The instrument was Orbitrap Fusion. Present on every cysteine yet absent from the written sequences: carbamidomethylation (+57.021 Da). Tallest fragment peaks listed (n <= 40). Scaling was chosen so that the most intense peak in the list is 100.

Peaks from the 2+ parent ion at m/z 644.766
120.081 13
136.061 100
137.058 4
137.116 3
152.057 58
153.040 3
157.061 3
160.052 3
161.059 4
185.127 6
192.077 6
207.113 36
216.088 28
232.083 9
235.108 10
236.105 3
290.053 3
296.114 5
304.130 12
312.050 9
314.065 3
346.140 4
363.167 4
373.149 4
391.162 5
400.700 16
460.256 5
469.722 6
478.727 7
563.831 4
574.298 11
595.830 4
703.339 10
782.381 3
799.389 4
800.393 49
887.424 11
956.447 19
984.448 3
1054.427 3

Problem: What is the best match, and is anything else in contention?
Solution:
#1 SFS[+79.9663]SPENFQR[+10.0083] - 0.95

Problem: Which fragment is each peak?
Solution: 120.081 -> F immonium; 185.127 -> y1; 207.113 -> a2; 235.108 -> b2; 304.130 -> b3-H3PO4; 391.162 -> b4-H3PO4; 400.700 -> y6++; 460.256 -> y3; 478.727 -> y8-H3PO4++; 574.298 -> y4; 703.339 -> y5; 782.381 -> y6-H2O; 800.393 -> y6; 887.424 -> y7; 956.447 -> y8-H3PO4; 1054.427 -> y8